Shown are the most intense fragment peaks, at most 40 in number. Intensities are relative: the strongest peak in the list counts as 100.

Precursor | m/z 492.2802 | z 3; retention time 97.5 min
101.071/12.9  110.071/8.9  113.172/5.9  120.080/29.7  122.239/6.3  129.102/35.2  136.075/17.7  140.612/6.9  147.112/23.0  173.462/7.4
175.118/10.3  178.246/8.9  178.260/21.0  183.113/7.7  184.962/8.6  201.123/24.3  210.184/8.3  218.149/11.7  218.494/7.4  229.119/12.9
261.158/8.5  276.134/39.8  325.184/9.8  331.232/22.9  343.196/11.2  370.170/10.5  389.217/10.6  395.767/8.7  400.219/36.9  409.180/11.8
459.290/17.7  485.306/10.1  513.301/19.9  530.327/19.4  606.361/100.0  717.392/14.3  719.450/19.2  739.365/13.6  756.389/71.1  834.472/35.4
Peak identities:
y1 +K	147.112
y2 +A	218.149
y3 +I	331.232
y4 +Q	459.290
y5 +F	606.361
y6 +I	719.450
y7 +D	834.472
b3 +KVN[Deamidated]	343.196
b4 +G	400.219
b5 +L	513.301
b7 +QD	756.389
y1-H2O	129.102
y2-NH3	201.123
b3-H2O	325.184
b7-NH3	739.365
a5	485.306
internal-DI	229.119
internal-IF	261.158
internal-FQ	276.134
internal-IFQ	389.217
imm(Q)	101.071
imm(F)	120.080
ID: KVN[Deamidated]GLQDIFQIAK (confidence 0.95)
Modifications: deamidation on N3; Precursor error: -0.2 ppm; Intensity explained: 75%; Backbone bonds with an ion: 10 of 12

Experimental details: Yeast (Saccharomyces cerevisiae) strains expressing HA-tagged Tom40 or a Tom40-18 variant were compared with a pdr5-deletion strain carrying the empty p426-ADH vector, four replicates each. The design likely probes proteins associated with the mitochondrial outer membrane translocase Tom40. Sample conditions: organism: Saccharomyces cerevisiae. The protease here was trypsin. For these spectra the fragmentation method was HCD.